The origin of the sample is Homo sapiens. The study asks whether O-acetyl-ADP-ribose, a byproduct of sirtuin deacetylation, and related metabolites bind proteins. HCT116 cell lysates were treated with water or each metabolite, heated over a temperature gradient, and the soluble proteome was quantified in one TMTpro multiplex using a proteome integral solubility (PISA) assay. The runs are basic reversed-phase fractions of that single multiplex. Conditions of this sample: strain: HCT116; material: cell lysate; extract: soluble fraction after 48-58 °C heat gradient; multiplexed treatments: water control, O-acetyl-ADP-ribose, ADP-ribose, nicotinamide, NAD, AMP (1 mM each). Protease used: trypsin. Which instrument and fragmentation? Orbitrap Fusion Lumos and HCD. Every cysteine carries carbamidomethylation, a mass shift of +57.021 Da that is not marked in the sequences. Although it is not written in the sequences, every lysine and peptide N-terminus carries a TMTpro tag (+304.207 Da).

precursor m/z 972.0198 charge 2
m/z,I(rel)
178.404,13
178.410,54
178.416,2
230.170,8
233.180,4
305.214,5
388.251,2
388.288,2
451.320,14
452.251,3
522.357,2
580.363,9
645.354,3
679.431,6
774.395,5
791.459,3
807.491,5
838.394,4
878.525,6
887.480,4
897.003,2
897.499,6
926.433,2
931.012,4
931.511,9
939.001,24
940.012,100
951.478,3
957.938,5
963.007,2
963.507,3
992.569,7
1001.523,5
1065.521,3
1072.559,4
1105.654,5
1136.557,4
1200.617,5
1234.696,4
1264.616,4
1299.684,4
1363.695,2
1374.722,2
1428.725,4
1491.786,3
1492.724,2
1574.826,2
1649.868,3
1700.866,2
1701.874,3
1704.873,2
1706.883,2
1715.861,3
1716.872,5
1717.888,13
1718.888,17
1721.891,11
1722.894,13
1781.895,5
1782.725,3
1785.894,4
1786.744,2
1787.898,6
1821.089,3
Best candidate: M[Oxidation]QEELNAQVEK, secure, 99%
Mods: oxidation on M1
Calculated monoisotopic mass: 1942.0327 Da
Precursor mass error: -3.9 ppm
Backbone bonds with an ion: 9 of 10
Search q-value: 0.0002
Protein's organism: Homo sapiens
Observed mass: 1942.025 Da
Residues the ladder does not order: Q2-E3
Peaks accounted for:
y1	451.320
y2	580.363
y3	679.431
y4	807.491
y5	878.525
y6	992.569
y7	1105.654
y8	1234.696
y10	1491.786
b1	452.251
b4	838.394
b5	951.478
b6	1065.521
b7	1136.557
b8	1264.616
b9	1363.695
b10	1492.724
b3-CH4SO	645.354
b4-CH4SO	774.395
b5-CH4SO	887.480
b6-CH4SO	1001.523
b7-CH4SO	1072.559
b8-CH4SO	1200.617
b9-CH4SO	1299.684
b10-CH4SO	1428.725
precursor-NH3++	963.507
cleaved tag	305.214